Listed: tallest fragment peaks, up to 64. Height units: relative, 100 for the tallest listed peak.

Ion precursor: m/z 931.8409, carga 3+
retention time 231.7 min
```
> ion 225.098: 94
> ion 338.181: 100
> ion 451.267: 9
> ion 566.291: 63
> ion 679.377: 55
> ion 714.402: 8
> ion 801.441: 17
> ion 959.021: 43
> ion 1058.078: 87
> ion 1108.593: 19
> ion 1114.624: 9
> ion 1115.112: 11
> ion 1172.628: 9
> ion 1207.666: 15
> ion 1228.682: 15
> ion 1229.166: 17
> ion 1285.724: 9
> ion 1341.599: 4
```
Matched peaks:
714.402  y6+
801.441  y7+
1108.593  y10+
1207.666  y11+
959.021  y19++
1058.078  y21++
1114.624  y22++
1228.682  y24++
225.098  b2+
338.181  b3+
451.267  b4+
566.291  b5+
679.377  b6+
Best hit: SHIIDLPTPGSAVAQVVGHISPEDLLK (high, 90%)
Chemical formula: C125H205N33O39 | Mass error: -2.3 ppm | Matched intensity: 92% | Cleavages seen: 10 of 26 | From protein: Peptidase (ydcP, Q88H64) | Protein positions: 633-659 | Neutral mass: 2792.501 Da | Residues the ladder does not order: S1-H2, P7-T8, P9-V16, G18-I20, P22-K27

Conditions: The biological source of the sample is Pseudomonas putida KT2440. Recorded for this sample: strain: PaW85 (KT2440 isogenic); material: whole cells; genotype: truA deletion; medium: M9 glucose + casamino acids; time: mid-log phase. Protein cleavage by trypsin. MS/MS acquired on LTQ Orbitrap XL.